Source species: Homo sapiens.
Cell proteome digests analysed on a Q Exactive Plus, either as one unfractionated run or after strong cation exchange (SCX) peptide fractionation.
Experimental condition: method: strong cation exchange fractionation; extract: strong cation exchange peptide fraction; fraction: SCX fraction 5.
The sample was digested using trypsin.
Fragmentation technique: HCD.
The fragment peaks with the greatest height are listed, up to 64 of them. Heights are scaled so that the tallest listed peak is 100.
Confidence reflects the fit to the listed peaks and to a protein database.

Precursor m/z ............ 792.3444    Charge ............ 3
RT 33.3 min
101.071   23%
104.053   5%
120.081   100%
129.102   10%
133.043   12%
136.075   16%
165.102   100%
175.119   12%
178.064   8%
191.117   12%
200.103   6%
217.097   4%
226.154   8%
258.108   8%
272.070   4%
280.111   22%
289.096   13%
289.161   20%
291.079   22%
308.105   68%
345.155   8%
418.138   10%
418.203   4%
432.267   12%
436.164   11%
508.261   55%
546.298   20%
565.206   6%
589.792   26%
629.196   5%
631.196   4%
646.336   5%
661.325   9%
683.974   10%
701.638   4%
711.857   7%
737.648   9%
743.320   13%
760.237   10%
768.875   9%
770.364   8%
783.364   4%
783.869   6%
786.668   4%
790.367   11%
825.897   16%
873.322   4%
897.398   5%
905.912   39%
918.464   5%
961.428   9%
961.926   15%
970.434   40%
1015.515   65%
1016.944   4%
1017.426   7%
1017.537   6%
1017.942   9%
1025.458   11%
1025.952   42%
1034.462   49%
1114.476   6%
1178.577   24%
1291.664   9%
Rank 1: FC[Carbamidomethyl]QEC[Carbamidomethyl]NNMLYPKEDKENR
Reliability: very strong, 99%
Neutral mass: 2374.011 Da | Residues the ladder does not order: none
Peak annotations: 120.081 is imm F; 308.105 is b2; 1015.515 is y8; 508.261 is y8^2; 1034.462 is y16^2; 1025.952 is y16-NH3^2; 970.434 is y15^2; 905.912 is y14^2; 589.792 is y9^2; 1178.577 is y9; 101.071 is imm Q; 280.111 is a2; 546.298 is y4; 289.161 is y2; 136.075 is imm Y; 825.897 is y13^2; 961.926 is y15-NH3^2; 289.096 is int(C[Carbamidomethyl]Q); 743.320 is y17^3; 175.119 is y1; 133.043 is imm C(cam); 790.367 is y6; 1025.458 is y16-H2O^2; 436.164 is b3; 418.138 is int(C[Carbamidomethyl]QE); 661.325 is y5; 768.875 is y12^2; 1291.664 is y10; 961.428 is y15-H2O^2; 258.108 is int(QE); 226.154 is int(PK); 711.857 is y11^2; 1114.476 is y17^2; 565.206 is b4; 897.398 is y14-NH3^2; 918.464 is y7; 104.053 is imm M; 646.336 is y10^2; 418.203 is y3; 786.668 is parent-NH3^3